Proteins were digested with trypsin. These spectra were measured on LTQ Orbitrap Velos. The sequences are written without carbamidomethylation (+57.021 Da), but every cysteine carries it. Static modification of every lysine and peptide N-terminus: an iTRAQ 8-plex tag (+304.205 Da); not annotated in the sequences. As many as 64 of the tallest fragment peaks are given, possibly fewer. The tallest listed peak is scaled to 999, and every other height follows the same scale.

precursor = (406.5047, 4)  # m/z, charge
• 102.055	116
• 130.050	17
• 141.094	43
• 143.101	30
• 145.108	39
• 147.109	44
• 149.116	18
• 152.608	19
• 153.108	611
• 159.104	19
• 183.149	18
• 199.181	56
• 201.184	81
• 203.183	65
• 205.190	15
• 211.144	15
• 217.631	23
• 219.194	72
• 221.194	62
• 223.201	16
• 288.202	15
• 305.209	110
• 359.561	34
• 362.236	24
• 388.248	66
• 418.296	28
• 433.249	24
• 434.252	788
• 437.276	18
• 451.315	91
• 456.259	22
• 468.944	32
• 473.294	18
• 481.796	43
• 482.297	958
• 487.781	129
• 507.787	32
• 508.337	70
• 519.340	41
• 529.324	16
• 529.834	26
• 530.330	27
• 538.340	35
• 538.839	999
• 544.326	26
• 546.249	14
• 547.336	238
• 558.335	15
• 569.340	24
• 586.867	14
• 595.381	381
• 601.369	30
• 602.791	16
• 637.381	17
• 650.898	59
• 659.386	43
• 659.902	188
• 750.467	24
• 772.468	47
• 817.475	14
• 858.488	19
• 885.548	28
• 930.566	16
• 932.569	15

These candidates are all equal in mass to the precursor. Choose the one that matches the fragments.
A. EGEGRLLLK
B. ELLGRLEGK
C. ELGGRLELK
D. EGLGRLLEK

Which one? B, ELLGRLEGK.

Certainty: 0.99
Fragment annotation: y7²⁺ (538.839); y6²⁺ (482.297); b1 (434.252); y8²⁺ (595.381); b2 (547.336); imm E (102.055); cleaved tag (305.209); y1 (451.315); y2 (508.337); a2 (519.340); y7³⁺ (359.561); y7-NH3²⁺ (530.330); y7-H2O²⁺ (529.834); y4 (750.467); y6-H2O²⁺ (473.294); b5²⁺ (437.276); y3 (637.381); b2-H2O (529.324); b7²⁺ (558.335); y8-NH3²⁺ (586.867)